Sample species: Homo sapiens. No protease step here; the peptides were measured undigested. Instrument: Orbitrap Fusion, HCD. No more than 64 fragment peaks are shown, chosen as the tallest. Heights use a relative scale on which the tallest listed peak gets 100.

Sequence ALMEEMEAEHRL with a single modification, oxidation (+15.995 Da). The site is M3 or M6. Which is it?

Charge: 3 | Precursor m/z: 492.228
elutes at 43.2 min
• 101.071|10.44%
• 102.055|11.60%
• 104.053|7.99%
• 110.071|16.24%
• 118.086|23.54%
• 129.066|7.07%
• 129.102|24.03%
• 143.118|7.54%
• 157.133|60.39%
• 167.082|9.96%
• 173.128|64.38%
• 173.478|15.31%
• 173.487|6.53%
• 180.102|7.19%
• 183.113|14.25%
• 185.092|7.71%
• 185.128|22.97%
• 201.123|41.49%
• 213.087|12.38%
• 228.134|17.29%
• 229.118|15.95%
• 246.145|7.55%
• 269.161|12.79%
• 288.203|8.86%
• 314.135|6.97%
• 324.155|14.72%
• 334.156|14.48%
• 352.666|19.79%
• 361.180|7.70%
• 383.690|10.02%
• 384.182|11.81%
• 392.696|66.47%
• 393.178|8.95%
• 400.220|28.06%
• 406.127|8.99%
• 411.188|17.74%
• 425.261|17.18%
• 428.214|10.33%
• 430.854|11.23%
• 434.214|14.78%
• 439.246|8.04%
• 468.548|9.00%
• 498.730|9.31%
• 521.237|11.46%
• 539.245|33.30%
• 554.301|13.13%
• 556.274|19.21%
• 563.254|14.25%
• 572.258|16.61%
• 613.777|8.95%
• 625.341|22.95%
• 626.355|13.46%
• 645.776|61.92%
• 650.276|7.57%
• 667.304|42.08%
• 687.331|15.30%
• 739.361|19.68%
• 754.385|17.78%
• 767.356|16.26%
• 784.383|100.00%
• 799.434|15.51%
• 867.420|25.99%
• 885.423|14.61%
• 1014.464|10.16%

M3 is the modified position, so the peptide reads ALM[Oxidation]EEMEAEHRL. Ion evidence (y9++ at 572.258, y7 at 885.423 and y8 at 1014.464) fits M3, not M6.

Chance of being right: 0.99
Peak assignments: 288.203: y2, 425.261: y3, 554.301: y4, 625.341: y5, 754.385: y6, 885.423: y7, 1014.464: y8, 572.258: y9++, 645.776: y10++, 430.854: y10+++, 468.548: y11+++, 185.128: b2, 867.420: y7-H2O, 434.214: y7-H2O++, 498.730: y8-H2O++, 563.254: y9-H2O++, 613.777: y10-CH4SO++, 157.133: a2, 406.127: internal M[Oxidation]EE, 102.055: immonium E, 104.053: immonium M, 110.071: immonium H